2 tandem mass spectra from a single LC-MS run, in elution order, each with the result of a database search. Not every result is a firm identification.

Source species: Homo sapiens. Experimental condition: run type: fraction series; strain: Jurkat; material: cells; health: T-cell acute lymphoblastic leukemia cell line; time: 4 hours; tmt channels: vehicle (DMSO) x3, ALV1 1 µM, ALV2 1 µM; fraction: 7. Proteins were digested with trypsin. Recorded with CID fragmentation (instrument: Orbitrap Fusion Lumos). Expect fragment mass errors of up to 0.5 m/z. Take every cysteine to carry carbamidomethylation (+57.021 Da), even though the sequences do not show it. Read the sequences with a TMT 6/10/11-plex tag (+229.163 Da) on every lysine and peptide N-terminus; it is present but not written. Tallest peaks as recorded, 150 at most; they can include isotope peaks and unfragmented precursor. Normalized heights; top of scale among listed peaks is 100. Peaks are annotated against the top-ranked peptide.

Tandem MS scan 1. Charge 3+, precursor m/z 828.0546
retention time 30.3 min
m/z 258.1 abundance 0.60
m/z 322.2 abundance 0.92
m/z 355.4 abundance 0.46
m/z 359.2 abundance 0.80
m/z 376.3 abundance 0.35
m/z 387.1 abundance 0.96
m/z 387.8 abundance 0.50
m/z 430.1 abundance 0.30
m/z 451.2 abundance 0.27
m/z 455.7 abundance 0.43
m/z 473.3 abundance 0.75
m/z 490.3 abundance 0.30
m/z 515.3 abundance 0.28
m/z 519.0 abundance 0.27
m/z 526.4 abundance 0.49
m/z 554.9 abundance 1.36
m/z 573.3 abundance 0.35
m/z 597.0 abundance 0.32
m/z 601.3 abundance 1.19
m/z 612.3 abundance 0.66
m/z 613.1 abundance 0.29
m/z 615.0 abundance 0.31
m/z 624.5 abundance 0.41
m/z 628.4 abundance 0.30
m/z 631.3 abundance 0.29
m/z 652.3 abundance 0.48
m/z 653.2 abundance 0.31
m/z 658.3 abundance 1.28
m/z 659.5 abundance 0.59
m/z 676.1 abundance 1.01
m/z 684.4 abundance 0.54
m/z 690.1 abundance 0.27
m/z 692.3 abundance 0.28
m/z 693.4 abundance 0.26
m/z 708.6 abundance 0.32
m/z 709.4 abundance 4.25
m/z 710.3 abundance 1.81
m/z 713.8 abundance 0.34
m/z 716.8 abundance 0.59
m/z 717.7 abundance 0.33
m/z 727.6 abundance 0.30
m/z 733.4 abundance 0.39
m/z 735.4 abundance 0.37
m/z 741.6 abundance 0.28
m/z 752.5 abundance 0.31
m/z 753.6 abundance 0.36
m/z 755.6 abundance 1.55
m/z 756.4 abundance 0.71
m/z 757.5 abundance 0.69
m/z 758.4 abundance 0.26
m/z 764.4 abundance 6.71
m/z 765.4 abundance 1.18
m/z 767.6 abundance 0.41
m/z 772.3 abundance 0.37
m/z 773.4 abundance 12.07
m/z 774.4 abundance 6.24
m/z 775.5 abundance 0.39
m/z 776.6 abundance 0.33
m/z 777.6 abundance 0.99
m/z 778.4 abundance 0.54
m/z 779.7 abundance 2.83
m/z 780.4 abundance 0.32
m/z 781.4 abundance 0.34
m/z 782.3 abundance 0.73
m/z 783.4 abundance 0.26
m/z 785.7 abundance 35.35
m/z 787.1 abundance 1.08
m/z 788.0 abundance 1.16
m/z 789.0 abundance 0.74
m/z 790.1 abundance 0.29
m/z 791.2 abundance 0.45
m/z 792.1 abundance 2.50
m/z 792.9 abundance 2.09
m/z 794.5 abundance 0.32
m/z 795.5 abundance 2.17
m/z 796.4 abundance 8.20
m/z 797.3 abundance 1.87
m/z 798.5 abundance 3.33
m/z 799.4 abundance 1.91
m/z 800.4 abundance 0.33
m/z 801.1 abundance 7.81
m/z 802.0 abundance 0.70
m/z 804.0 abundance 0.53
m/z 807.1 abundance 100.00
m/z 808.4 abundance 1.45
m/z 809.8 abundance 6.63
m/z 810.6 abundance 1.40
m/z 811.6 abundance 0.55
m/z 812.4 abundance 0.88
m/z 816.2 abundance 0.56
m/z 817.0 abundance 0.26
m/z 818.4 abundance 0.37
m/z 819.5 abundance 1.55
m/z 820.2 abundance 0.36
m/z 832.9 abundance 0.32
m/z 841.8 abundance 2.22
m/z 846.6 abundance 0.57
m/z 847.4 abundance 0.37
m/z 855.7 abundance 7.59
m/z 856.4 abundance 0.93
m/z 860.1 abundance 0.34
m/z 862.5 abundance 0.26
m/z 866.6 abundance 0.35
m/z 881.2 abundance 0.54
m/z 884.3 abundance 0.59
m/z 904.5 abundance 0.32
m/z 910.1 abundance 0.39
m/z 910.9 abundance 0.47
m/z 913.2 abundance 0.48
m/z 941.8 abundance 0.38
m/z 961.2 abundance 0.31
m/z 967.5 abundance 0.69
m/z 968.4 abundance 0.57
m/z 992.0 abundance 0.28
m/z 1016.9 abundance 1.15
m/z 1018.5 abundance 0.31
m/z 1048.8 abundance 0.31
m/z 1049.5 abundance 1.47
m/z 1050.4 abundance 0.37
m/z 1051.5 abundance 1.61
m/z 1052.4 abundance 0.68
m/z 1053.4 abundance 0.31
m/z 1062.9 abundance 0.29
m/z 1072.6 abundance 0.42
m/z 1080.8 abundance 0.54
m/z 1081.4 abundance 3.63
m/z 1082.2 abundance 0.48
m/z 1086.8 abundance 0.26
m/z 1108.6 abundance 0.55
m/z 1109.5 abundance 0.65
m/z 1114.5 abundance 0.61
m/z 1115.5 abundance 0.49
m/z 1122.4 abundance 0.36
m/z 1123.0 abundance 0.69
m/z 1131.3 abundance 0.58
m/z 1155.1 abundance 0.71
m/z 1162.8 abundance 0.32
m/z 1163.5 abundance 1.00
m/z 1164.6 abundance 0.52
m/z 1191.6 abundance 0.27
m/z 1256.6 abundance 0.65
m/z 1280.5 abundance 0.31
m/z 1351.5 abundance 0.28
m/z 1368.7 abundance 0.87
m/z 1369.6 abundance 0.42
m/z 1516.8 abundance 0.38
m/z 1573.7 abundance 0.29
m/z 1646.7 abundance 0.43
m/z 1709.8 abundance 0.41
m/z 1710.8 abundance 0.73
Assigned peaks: 773.4 [y6] | 774.4 [y6 isotope] | 1081.4 [b18++] | 798.5 [a6]
Best hit: ENQGPAPQGMIM[Dioxidation]GHPPQEM[Oxidation]R
Match confidence: very weak
Also possible: ENQGPAPQGM[Dioxidation]IMGHPPQEM[Oxidation]R, very weak
Same sequence; the site is what is uncertain.

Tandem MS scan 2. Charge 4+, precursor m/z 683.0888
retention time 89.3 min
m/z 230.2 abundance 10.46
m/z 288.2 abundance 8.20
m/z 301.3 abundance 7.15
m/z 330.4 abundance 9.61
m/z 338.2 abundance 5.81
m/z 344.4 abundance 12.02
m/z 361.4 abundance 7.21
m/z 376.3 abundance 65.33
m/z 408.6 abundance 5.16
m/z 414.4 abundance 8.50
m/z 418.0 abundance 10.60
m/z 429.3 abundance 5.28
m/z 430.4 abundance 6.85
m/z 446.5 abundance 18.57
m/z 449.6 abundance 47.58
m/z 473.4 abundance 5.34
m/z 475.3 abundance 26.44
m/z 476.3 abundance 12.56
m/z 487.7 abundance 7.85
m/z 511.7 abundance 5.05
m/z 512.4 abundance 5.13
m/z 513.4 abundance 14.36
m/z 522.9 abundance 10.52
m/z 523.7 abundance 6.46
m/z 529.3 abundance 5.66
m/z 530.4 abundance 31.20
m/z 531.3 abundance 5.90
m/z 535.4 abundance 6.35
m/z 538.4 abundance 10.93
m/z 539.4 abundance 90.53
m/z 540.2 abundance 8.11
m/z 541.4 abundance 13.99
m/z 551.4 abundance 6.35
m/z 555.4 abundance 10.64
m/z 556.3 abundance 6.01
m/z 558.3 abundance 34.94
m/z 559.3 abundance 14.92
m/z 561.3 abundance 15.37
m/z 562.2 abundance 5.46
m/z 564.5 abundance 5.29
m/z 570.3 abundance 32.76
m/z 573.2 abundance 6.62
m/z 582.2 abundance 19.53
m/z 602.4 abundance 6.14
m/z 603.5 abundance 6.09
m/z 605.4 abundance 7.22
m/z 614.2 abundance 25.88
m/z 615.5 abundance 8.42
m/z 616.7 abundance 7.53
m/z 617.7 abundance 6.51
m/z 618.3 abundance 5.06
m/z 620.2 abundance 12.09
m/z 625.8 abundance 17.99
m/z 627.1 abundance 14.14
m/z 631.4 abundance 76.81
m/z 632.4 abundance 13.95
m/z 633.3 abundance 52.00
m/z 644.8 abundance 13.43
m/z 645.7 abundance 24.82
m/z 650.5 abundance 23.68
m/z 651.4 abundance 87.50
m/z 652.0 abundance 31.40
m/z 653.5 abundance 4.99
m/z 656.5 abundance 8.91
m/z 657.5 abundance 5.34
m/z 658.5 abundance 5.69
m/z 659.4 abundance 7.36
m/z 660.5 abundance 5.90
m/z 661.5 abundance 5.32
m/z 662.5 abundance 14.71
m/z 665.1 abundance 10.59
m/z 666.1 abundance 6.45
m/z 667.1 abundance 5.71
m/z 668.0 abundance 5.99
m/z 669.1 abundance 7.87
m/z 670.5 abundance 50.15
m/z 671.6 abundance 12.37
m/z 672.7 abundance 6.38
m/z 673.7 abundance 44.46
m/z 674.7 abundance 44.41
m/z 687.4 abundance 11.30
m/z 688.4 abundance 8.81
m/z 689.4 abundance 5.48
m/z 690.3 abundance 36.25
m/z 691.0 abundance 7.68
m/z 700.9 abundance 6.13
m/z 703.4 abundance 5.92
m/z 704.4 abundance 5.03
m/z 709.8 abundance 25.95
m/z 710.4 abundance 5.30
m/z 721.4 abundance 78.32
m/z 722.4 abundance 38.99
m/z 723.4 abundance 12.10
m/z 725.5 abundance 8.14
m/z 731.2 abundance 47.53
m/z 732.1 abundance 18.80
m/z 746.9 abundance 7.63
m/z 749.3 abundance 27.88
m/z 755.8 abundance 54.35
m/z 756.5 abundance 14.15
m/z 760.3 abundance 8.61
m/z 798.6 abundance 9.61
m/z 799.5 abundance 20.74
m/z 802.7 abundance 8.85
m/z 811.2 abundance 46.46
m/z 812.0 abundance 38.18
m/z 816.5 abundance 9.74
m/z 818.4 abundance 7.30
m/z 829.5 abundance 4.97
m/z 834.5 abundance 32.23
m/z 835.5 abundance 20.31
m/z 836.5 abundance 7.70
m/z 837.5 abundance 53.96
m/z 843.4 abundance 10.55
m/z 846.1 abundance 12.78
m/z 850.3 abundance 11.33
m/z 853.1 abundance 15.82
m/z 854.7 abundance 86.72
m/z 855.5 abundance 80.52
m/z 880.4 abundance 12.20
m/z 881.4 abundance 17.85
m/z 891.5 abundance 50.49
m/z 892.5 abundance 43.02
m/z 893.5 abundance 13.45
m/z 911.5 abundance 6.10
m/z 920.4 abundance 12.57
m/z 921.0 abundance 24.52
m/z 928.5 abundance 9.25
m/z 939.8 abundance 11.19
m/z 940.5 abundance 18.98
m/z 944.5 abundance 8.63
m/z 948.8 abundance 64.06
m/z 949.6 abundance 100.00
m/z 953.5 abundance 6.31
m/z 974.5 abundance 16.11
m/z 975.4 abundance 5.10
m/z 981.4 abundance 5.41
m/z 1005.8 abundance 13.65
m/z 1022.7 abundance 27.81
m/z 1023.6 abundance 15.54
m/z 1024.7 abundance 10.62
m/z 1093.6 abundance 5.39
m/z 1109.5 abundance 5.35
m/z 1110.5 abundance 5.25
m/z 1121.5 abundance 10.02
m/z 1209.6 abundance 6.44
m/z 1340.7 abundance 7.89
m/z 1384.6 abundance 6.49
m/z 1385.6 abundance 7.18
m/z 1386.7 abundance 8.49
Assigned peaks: 854.7 [y12++] | 721.4 [b4 or b11++] | 948.8 [y14++] | 891.5 [b6] | 670.5 [y15+++] | 449.6 [y9+++] | 731.2 [y10++] | 811.2 [y11++] | 673.7 [y9++] | 558.3 [b3] | 570.3 [y12+++] | 834.5 [b5] | 530.4 [a3] | 475.3 [y3] | 835.5 [b5 isotope] | 559.3 [b3 isotope] | 541.4 [b3-NH3 or y11+++] | 920.4 [y13++] | 344.4 [y5++] | 687.4 [y5] | 843.4 [b13++] | 522.9 [y6++] | 816.5 [b5-H2O] | 430.4 [b2] | 1384.6 [b10] | 703.4 [b4-H2O] | 338.2 [y2] | 1109.5 [b8]
Best hit: Q[Deamidated]AQYLGMSCDGPFKPDHYR
Match confidence: moderate
Also possible: QAQ[Deamidated]YLGMSCDGPFKPDHYR, very weak
Same sequence; the site is what is uncertain.